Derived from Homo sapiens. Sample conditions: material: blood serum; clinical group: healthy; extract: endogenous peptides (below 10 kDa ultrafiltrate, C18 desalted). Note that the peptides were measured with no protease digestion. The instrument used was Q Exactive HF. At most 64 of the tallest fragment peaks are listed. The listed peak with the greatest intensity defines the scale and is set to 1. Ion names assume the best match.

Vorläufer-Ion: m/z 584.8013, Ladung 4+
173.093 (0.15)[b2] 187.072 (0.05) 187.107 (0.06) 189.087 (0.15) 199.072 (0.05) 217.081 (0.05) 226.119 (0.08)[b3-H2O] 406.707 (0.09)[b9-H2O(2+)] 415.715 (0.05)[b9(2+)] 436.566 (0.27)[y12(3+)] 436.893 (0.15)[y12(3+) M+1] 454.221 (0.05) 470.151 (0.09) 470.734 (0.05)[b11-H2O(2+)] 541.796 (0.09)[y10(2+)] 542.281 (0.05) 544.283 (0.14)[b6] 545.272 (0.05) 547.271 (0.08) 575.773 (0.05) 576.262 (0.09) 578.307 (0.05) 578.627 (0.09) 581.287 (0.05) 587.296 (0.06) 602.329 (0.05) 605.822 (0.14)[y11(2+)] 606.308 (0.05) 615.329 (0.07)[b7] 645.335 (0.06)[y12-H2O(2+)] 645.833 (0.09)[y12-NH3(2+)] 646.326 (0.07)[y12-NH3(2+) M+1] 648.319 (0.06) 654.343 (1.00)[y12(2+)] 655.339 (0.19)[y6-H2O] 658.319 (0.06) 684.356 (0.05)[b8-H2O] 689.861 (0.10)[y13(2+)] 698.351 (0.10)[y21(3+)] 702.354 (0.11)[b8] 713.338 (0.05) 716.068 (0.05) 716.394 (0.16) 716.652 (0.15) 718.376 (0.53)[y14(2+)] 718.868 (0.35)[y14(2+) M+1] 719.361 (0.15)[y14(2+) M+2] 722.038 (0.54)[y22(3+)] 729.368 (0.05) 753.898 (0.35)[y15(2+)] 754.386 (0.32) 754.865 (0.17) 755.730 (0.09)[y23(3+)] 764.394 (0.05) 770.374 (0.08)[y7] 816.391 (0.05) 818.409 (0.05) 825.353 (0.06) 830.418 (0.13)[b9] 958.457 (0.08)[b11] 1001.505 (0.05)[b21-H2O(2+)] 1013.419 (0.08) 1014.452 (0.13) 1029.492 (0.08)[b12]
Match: ATASRGASQAGAPQGRVPEARPNS
Conf.: confident
Chemical formula: C94H158N36O34
Matched intensity: 67%
Bond coverage: 13 of 23
Protein match: Gelsolin (GSN, P06396)
Protein positions: 28-51
Taxon: Homo sapiens
Measured neutral mass: 2335.176 Da